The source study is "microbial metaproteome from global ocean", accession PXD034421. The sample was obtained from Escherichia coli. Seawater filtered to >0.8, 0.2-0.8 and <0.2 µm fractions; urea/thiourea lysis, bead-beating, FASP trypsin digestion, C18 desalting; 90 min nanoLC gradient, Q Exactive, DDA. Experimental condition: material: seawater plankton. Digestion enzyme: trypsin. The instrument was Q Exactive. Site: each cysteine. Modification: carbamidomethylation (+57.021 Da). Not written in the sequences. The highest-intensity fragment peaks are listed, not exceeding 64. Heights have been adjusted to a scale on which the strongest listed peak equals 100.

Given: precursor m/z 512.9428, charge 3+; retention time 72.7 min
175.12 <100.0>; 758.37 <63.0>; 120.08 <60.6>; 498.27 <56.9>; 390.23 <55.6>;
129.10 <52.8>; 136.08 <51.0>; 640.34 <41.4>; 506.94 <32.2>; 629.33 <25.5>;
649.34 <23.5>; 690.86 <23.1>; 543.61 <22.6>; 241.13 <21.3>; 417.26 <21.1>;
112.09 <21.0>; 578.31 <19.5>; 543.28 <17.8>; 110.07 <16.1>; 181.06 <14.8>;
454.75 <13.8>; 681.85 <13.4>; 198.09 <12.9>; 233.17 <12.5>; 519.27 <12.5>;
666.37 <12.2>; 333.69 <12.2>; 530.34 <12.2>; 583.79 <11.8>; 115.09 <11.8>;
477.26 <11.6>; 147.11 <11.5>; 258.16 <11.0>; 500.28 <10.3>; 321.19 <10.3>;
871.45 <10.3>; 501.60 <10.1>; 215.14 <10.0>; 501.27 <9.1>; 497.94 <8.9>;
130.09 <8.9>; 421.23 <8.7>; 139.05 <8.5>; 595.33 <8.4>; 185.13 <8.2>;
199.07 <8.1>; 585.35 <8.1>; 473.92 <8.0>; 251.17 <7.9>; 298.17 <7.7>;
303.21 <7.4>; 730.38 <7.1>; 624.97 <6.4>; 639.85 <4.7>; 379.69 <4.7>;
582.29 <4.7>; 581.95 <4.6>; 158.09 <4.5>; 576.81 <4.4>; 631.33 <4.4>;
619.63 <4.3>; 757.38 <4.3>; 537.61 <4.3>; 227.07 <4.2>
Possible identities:
1. TRLEQ(+0.98)EIATYRR, probability 0.99
Error: +0.6 ppm
Bond coverage: 8 of 11
Order not fixed by the main ion series: T1-R2, T9-R11
Annotation:
mz,ion
112.09,imm. R-NH3
136.08,imm. Y
158.09,y1-NH3
175.12,y1
185.13,internal IA
241.13,b2-NH3
258.16,b2
298.17,y4(2+)
333.69,y5(2+)
379.69,b6(2+)
390.23,y6(2+)
454.75,y7(2+)
477.26,y3-NH3
500.28,b4
506.94,p-H2O(3+)
519.27,y8(2+)
578.31,y4-NH3
583.79,y9(2+)
595.33,y4
629.33,b5
631.33,y10-H2O(2+)
640.34,y10(2+)
649.34,y5-NH3
666.37,y5
681.85,b11(2+)
730.38,a6
758.37,b6
871.45,b7